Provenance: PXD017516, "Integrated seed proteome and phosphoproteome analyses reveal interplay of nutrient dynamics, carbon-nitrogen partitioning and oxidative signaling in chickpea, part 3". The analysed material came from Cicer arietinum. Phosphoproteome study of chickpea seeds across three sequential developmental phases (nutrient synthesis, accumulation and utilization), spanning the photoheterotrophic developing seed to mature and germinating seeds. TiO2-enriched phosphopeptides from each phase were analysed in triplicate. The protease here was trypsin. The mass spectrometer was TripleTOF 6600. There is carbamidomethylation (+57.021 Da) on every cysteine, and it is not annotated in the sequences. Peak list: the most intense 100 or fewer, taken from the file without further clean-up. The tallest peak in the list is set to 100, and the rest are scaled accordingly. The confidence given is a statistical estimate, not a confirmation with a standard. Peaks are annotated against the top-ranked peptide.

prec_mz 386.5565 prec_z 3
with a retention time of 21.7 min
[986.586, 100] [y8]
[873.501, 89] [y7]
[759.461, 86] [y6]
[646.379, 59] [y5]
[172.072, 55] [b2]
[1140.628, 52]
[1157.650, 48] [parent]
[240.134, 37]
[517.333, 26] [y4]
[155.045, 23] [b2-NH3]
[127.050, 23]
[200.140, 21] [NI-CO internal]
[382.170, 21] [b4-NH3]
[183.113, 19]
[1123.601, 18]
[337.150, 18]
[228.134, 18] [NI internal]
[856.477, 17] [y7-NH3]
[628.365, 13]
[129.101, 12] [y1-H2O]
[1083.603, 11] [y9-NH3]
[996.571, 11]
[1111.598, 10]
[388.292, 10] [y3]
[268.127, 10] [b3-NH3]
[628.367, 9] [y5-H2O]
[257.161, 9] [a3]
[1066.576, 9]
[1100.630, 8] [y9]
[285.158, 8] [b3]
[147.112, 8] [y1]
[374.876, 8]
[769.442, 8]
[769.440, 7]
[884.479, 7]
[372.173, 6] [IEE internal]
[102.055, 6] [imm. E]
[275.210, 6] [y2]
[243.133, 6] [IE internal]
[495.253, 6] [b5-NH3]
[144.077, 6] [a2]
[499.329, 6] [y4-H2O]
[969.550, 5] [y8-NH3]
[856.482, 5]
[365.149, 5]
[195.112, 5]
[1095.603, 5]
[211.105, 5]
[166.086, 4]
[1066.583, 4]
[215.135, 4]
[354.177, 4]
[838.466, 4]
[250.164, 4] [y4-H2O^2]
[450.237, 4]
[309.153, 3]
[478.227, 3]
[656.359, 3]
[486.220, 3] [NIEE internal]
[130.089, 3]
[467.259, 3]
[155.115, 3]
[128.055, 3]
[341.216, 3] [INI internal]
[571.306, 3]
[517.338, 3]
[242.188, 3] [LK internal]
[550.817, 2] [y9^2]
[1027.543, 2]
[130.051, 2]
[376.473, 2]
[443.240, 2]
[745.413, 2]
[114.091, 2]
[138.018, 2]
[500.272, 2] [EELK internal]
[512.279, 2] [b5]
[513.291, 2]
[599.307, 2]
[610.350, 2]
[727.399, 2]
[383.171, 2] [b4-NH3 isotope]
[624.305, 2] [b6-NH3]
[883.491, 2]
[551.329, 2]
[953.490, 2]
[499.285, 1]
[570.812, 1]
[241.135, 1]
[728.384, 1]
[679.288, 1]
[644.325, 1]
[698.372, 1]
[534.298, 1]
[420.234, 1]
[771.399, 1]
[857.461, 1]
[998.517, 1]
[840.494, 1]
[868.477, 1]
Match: GNINIEELKK (0.99)
Mods: none
Precursor mass error: +2.1 ppm
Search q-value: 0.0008
Protein match: Glycine cleavage system P protein (LOC101506313, A0A1S3E6U3)
Protein positions: 713-722
Precursor neutral mass: 1156.648 Da
Residues whose order the peaks leave open: none